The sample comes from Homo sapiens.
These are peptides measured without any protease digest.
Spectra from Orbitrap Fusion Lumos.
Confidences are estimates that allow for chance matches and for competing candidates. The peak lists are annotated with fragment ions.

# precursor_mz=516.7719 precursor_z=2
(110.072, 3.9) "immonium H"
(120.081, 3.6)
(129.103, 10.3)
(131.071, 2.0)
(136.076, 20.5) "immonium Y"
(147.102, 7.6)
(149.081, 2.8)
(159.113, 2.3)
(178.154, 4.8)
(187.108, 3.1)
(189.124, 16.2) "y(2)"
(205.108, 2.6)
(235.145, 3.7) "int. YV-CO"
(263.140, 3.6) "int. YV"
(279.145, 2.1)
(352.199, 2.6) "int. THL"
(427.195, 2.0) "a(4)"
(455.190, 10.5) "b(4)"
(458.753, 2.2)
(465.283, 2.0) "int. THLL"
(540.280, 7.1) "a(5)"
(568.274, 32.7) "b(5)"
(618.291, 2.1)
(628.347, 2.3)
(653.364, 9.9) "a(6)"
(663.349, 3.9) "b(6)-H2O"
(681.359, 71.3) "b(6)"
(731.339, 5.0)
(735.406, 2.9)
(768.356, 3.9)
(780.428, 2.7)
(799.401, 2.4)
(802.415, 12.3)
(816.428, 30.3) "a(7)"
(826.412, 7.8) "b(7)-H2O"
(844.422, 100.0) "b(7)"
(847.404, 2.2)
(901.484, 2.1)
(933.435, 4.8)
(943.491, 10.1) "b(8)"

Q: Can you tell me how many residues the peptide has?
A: Residues: 9.

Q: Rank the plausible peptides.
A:
* SETHLLYVA (99%)

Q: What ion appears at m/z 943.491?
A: At m/z 943.491: b(8), corresponding to the first 8 residues (SETHLLYV), charge 1+.

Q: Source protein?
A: Acylamino-acid-releasing enzyme (APEH, P13798), residues 158 to 166.